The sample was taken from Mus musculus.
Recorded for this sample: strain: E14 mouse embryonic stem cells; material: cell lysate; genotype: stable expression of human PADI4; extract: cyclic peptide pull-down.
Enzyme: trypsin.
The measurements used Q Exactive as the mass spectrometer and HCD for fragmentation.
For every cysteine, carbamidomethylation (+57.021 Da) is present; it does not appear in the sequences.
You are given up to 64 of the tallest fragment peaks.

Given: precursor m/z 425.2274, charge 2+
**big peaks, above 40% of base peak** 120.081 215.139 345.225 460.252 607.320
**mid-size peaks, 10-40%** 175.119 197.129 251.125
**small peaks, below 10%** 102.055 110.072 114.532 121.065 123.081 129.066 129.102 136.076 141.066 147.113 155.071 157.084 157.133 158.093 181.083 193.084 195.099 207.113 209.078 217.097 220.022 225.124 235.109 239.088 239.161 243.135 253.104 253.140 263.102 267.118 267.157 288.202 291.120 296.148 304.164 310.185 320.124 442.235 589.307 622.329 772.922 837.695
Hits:
1) ELFDGLR: 99%
Modifications: none | Chemical formula: C38H60N10O12 | Calculated mass: 848.4392 Da | Precursor mass error: +1.2 ppm | Neutral mass: 848.440 Da | Residues the ladder does not order: E1-L2
Labelled peaks: 102.055 a1 | 120.081 immonium F | 158.093 y1-NH3 | 175.119 y1 | 215.139 a2 | 225.124 b2-H2O | 235.109 int FD-CO | 243.135 b2 | 263.102 int FD | 288.202 y2 | 304.164 y5(2+) | 320.124 int FDG | 345.225 y3 | 460.252 y4 | 589.307 y5-H2O | 607.320 y5